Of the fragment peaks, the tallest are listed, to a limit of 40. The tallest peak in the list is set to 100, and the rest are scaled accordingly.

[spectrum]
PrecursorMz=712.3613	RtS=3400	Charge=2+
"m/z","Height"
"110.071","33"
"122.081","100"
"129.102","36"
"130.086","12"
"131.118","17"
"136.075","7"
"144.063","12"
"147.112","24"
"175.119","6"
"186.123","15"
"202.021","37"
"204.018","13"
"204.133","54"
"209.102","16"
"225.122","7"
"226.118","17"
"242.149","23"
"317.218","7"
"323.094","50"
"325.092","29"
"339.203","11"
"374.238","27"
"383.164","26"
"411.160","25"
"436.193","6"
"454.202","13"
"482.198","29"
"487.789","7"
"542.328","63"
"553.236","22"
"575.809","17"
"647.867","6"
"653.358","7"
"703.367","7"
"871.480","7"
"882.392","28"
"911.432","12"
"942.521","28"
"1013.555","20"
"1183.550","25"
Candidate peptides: {"GTDHAASLEPAGLGK": "secure"}
Modified residues: none; Calculated monoisotopic mass: 1422.7103 Da; Precursor mass error: -1.6 ppm; Explained intensity: 62%; Bonds covered: 9 of 14; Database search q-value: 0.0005; Observed mass: 1422.708 Da
Fragment matches:
110.071  imm. H
129.102  y1-H2O
130.086  y1-NH3
147.112  y1
186.123  y2-H2O
204.133  y2
209.102  internal HA
226.118  internal PAG
242.149  internal AGL
317.218  y3
339.203  internal PAGL
374.238  y4
383.164  a4
411.160  b4
454.202  a5
482.198  b5
542.328  y6
553.236  b6
575.809  y12++
653.358  y7-H2O
871.480  y9
882.392  b9
942.521  y10
1013.555  y11

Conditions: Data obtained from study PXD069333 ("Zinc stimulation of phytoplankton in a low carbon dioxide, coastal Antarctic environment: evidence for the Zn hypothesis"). Conditions of this sample: organism: marine phytoplankton community (marine metagenome); material: seawater particulate biomass on GFF filter; setting: coastal Antarctic surface ocean, shipboard incubation; treatment: iron + zinc. The peptides come from proteins digested with trypsin. The instrument used was Orbitrap Fusion.